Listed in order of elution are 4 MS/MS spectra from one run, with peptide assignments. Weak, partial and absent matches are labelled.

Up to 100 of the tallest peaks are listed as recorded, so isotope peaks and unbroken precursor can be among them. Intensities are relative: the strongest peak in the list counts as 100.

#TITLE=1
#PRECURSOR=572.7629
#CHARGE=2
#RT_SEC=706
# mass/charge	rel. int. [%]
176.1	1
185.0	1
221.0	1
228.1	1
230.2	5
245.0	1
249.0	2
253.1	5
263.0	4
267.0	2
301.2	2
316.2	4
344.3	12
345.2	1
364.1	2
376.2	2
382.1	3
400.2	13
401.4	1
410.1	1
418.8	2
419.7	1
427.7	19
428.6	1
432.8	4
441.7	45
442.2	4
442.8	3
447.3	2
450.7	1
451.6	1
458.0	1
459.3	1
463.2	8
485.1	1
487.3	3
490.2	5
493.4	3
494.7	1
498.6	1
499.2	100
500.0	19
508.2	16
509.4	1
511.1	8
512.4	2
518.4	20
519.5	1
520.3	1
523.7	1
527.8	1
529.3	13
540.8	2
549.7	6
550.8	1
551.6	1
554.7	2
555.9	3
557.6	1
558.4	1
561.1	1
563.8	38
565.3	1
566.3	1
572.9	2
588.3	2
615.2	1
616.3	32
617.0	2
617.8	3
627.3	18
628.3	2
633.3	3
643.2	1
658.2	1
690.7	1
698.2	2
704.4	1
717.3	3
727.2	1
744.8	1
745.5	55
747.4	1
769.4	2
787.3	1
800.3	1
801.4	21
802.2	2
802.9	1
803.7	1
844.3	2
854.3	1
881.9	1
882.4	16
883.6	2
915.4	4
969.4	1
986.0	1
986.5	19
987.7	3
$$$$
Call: (+229.16)-AWEEHDE, probability 0.99
Assignments:
263.0 y2
382.1 y3-H2O
400.2 y3
401.4 y3 isotope
441.7 b5^2+
487.3 b2
499.2 b6^2+
511.1 y4-H2O
529.3 y4
563.8 parent-H2O^2+
616.3 b3
745.5 b4
882.4 b5
883.6 b5 isotope

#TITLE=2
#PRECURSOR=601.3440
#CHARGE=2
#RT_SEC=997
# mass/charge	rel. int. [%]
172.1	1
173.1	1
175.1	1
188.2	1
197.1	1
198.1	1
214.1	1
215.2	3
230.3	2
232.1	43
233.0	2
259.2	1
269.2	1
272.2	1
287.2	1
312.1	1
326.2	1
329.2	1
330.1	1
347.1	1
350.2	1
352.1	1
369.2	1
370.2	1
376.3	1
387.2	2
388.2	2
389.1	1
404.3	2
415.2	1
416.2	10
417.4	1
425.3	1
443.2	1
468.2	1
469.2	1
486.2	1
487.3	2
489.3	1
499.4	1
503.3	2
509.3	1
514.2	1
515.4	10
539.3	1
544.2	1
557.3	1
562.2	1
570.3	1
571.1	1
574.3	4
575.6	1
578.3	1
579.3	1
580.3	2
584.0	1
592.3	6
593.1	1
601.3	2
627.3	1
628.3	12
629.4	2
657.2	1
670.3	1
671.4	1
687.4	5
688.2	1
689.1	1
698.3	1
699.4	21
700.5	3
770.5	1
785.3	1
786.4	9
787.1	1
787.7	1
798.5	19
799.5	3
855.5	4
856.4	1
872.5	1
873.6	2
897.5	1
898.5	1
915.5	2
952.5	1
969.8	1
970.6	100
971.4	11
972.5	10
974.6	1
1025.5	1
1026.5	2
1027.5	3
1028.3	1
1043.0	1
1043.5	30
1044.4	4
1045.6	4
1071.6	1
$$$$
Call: (+229.16)-GEVLAVGN(+0.98)GR, probability 0.99
Assignments:
215.2 y2-NH3
232.1 y2
387.2 y4-NH3
416.2 b2
417.4 b2 isotope
487.3 a3
503.3 y5
515.4 b3
574.3 y6
592.3 parent-H2O^2+
628.3 b4
629.4 b4 isotope
687.4 y7
688.2 y7 isotope
699.4 b5
700.5 b5 isotope
786.4 y8
798.5 b6
799.5 b6 isotope
855.5 b7
856.4 b7 isotope
915.5 y9
970.6 b8
971.4 b8 isotope
1027.5 b9
1028.3 b9 isotope

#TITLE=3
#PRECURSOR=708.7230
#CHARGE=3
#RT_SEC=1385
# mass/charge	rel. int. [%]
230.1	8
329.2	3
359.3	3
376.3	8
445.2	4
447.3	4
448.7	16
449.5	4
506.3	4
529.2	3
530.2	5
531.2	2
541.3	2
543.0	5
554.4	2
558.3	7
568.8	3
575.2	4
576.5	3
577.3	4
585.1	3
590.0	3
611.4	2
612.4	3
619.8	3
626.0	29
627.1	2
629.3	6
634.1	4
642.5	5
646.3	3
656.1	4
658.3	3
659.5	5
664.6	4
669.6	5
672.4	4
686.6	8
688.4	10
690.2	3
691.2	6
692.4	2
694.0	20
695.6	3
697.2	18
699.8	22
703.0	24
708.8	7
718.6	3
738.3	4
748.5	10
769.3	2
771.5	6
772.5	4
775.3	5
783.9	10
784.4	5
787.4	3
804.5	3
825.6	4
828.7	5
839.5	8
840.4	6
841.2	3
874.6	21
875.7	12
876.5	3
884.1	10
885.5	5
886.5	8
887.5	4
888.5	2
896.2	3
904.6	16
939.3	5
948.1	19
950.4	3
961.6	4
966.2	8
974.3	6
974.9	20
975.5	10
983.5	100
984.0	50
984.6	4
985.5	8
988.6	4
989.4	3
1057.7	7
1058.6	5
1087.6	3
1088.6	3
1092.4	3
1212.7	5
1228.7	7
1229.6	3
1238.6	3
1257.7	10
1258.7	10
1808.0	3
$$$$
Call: no reliable match

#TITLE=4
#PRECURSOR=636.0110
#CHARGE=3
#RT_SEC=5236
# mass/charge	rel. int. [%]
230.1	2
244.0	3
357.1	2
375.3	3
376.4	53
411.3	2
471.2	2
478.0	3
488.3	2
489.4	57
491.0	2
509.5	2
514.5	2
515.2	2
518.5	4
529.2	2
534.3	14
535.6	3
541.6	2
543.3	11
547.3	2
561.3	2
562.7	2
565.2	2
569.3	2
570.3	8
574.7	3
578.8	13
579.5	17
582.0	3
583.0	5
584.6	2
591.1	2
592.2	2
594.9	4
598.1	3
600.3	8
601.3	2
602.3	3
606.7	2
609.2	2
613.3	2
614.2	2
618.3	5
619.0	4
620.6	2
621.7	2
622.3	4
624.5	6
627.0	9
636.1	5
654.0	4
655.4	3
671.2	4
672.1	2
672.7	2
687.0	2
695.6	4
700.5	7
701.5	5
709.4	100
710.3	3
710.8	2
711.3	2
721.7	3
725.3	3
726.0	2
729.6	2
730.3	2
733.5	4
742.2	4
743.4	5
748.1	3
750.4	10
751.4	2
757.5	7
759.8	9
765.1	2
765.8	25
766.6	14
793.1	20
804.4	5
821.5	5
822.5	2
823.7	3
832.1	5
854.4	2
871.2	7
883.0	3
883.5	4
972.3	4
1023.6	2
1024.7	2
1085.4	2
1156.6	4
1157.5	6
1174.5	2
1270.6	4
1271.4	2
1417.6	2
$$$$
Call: NELNEAAETLANFLK(+229.16), probability 0.99
Assignments:
244.0 b2
376.4 y1
471.2 b4
489.4 y2
518.5 y7^2+
534.3 b10-H2O^2+
543.3 b10^2+
578.8 b11^2+
583.0 y8^2+
600.3 b5
601.3 b5 isotope
627.0 b12-H2O^2+
654.0 y10^2+
671.2 b6
672.1 b6 isotope
709.4 b13^2+
742.2 b7
750.4 y4
751.4 y4 isotope
765.8 b14^2+
821.5 y5
822.5 y5 isotope
832.1 y13^2+
871.2 b8
972.3 b9
1085.4 b10
1156.6 b11
1270.6 b12
1271.4 b12 isotope

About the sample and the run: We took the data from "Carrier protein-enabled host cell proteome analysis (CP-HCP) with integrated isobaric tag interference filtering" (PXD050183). The sample was sourced from Escherichia coli. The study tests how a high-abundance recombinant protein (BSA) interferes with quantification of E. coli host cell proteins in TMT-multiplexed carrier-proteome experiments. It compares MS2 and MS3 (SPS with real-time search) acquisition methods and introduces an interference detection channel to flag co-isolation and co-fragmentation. The peptides result from digestion with trypsin. The instrument in this experiment was Orbitrap Fusion; ions were fragmented by CID. The fragment scans are low resolution (about ±0.5 m/z).